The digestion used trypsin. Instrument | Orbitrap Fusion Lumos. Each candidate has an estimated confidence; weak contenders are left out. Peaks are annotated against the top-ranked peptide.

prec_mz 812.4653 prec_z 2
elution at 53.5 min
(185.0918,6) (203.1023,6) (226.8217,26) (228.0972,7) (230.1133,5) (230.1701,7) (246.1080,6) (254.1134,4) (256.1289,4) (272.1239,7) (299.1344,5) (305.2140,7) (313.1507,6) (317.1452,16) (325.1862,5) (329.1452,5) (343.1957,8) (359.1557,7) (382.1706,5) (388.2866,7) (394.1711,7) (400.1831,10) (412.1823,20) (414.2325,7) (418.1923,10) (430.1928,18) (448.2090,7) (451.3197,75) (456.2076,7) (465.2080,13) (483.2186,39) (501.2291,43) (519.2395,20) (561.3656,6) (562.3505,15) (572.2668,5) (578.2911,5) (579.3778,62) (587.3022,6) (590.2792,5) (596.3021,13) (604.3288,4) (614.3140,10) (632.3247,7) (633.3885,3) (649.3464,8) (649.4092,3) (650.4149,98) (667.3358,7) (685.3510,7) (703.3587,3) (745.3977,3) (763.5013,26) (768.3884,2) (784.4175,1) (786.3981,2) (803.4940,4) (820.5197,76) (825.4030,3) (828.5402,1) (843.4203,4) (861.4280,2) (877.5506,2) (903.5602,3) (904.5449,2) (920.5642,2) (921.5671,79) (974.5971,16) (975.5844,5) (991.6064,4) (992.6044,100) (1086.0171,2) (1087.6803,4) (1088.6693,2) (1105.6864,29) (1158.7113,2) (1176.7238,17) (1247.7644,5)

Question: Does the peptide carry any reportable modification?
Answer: Yes, the peptide has a TMTpro tag on K14.

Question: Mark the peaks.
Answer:
451.32 y1 +K[TMTpro]
579.38 y2 +Q
650.41 y3 +A
763.50 y4 +L
820.52 y5 +G
921.57 y6 +T
992.60 y7 +A
1105.69 y8 +I
1176.72 y9 +A
1247.76 y10 +A
203.10 b2 +TT
519.24 b6
632.32 b7 +I
703.36 b8 +A
861.43 b10 +TG
561.37 y2-18
562.35 y2-17
633.39 y3-17
803.49 y5-17
903.56 y6-18
904.54 y6-17
974.60 y7-18
975.58 y7-17
1087.68 y8-18
1088.67 y8-17
1158.71 y9-18
185.09 b2-18
272.12 b3-18
359.16 b4-18
430.19 b5-18
501.23 b6-18
614.31 b7-18
685.35 b8-18
786.40 b9-18
843.42 b10-18
604.33 a7
228.10 int SSA-18
230.11 int SAA
246.11 int SSA
317.15 int SSAA
343.20 int SAAI
305.21 whole tag

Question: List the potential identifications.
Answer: TTSSAAIATGLAQK[TMTpro]
Estimated confidence: firm, 99%

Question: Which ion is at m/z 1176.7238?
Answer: The peak at m/z 1176.7238 is assigned to y9, which represents the last 9 residues (AIATGLAQK), charge 1+.